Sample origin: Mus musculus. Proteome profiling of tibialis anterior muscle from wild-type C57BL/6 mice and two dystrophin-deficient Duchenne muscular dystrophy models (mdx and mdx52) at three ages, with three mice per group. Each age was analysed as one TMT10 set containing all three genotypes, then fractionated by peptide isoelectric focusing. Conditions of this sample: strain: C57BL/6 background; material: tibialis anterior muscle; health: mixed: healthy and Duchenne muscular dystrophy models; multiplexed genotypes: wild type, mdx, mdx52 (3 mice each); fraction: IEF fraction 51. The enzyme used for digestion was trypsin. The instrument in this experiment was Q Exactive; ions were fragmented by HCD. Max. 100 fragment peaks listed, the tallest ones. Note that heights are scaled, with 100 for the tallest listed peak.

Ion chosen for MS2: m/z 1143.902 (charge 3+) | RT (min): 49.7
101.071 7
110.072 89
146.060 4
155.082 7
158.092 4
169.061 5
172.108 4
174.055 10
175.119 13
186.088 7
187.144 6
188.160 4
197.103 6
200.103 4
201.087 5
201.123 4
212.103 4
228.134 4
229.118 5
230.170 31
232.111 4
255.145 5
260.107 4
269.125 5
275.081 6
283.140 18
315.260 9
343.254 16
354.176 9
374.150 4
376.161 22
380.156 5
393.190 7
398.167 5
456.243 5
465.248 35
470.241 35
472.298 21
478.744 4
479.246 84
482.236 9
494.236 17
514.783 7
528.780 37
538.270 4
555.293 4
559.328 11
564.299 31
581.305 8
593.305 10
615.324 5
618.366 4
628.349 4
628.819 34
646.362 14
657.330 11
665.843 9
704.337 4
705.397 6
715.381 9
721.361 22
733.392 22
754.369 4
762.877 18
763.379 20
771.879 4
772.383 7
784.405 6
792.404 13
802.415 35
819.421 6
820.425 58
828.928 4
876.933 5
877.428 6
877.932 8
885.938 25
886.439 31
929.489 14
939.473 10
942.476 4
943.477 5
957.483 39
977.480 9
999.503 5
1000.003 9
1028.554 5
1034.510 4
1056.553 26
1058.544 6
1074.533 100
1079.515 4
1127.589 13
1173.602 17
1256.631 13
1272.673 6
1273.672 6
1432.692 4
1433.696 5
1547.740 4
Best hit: (+229.16)-IESSSSHVAEGQTLDLNC(+57.02)VVPGQAQVTW(+31.99)R (probable)
Elemental formula: C142[13C]4H234N41[15N]O51S
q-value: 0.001
From protein: Basement membrane-specific heparan sulfate proteoglycan core protein (Hspg2, E9PZ16)
Residues: 2155-2183
Protein's organism: Mus musculus
Observed mass: 3428.684 Da
Residues the ladder does not order: Q12-T13, L14-D15, G22-Q23
Ion assignments:
101.07 imm(Q)
110.07 imm(H)
155.08 internal PG
158.09 y(1)-NH3
172.11 internal QA-CO
175.12 y(1)
186.09 internal GQ
200.10 internal QA
201.09 internal AE
201.12 internal VT
228.13 internal LN
229.12 internal LD
230.17 whole tag
232.11 internal C(+57.02)V-CO
260.11 internal C(+57.02)V
275.08 internal NC(+57.02)
283.14 internal PGQ
315.26 a(1)
343.25 b(1)
354.18 internal PGQA
374.15 internal NC(+57.02)V
376.16 y(2)-NH3
393.19 y(2)
456.24 internal LDLN
470.24 b(7)-H2O++
472.30 b(2)
479.25 b(7)++
482.24 internal PGQAQ
494.24 y(3)
528.78 b(8)++
555.29 b(9)-H2O++
559.33 b(3)
564.30 b(9)++
581.31 internal PGQAQV
593.31 y(4)
618.37 a(4)
628.35 b(4)-H2O
628.82 b(10)++
646.36 b(4)
657.33 b(11)++
704.34 y(5)-NH3
705.40 a(5)
715.38 b(5)-H2O
721.36 y(5)
733.39 b(5)
762.88 b(13)-H2O++
763.38 b(13)-H2O++ M+1
771.88 b(13)++
772.38 b(13)++ M+1
792.40 y(6)
802.42 b(6)-H2O
819.42 b(14)-H2O++
820.43 b(6)
876.93 b(15)-H2O++
877.43 b(15)-NH3++
877.93 b(15)-NH3++ M+1
885.94 b(15)++
886.44 b(15)++ M+1
929.49 a(7)
939.47 b(7)-H2O
942.48 b(16)++
957.48 b(7)
977.48 y(8)
999.50 b(17)++
1000.00 b(17)++ M+1
1028.55 a(8)
1056.55 b(8)
1074.53 y(9)
1079.52 b(18)++
1127.59 b(9)
1173.60 y(10)
1256.63 b(10)
1272.67 y(11)
1273.67 y(11) M+1
1432.69 y(12)
1433.70 y(12) M+1